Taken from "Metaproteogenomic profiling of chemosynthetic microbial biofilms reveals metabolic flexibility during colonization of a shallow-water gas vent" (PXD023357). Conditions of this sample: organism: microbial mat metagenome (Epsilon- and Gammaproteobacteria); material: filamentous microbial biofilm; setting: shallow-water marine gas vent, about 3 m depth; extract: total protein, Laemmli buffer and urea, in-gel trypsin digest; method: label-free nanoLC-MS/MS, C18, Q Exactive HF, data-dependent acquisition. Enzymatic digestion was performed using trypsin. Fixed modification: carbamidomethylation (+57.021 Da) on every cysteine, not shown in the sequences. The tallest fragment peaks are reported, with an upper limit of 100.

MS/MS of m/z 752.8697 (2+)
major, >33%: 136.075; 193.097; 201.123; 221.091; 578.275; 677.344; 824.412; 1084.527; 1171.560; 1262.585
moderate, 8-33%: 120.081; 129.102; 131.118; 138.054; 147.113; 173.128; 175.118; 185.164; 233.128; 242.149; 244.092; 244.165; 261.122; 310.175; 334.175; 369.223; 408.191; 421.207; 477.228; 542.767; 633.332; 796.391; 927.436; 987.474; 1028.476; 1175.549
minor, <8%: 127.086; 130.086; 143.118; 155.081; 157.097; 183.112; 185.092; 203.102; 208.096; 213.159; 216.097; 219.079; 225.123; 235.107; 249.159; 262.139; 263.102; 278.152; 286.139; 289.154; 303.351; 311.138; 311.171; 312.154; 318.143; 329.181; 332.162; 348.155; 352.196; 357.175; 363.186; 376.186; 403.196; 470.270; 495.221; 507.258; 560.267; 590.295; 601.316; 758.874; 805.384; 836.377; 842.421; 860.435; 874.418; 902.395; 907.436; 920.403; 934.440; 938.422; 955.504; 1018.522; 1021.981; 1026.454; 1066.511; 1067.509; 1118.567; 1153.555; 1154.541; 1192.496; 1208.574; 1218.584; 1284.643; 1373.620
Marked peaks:
ion	m/z
y1	147.113
y2	262.139
y3	363.186
y4	477.228
y5	578.275
y6	677.344
y7	824.412
y8	987.474
y9	1084.527
y9 2+	542.767
y10	1171.560
y11	1284.643
b2	221.091
b3	334.175
b4	421.207
y1-H2O	129.102
y1-NH3	130.086
y5-H2O	560.267
y9-H2O	1066.511
y9-NH3	1067.509
y10-H2O	1153.555
y10-NH3	1154.541
b4-H2O	403.196
a2	193.097
SP-CO internal	157.097
LS-CO internal	173.128
LS-H2O internal	183.112
SP internal	185.092
LS internal	201.123
TN internal	216.097
PY-CO internal	233.128
PY internal	261.122
YF internal	311.138
SPY internal	348.155
PYF internal	408.191
SPYF internal	495.221
PYFV internal	507.258
F immonium	120.081
Y immonium	136.075
Sequence: GYLSPYFVTNTDK
Reliability: tentative
Could also be: GYISPYFVTNTDK (tentative)